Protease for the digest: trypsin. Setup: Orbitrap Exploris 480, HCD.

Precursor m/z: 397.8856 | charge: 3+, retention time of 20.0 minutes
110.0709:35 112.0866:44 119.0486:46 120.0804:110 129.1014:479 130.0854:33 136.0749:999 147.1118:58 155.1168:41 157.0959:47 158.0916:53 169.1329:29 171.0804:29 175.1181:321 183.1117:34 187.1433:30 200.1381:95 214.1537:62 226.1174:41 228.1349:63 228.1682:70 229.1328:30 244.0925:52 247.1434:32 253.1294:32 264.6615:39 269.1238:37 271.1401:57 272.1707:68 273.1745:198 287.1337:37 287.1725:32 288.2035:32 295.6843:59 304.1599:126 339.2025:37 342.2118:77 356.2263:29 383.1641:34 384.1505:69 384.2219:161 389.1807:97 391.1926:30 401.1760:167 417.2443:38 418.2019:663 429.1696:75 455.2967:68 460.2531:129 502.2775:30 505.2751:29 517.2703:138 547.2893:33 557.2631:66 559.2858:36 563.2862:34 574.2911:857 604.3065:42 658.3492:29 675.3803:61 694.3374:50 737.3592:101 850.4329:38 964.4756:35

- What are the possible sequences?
  * VKNLYGVNER 99%

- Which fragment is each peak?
  112.0866: immonium R-NH3; 129.1014: int GV-CO; 136.0749: immonium Y; 157.0959: int GV; 158.0916: y1-NH3; 175.1181: y1; 200.1381: int NL-CO; 228.1349: int NL; 228.1682: b2; 244.0925: int NE; 271.1401: int GVN; 287.1337: y2-NH3; 304.1599: y2; 342.2118: b3; 356.2263: int KNL; 391.1926: int NLY; 401.1760: y3-NH3; 418.2019: y3; 455.2967: b4; 517.2703: y4; 557.2631: y5-NH3; 574.2911: y5; 658.3492: b6-NH3; 675.3803: b6; 737.3592: y6; 850.4329: y7; 964.4756: y8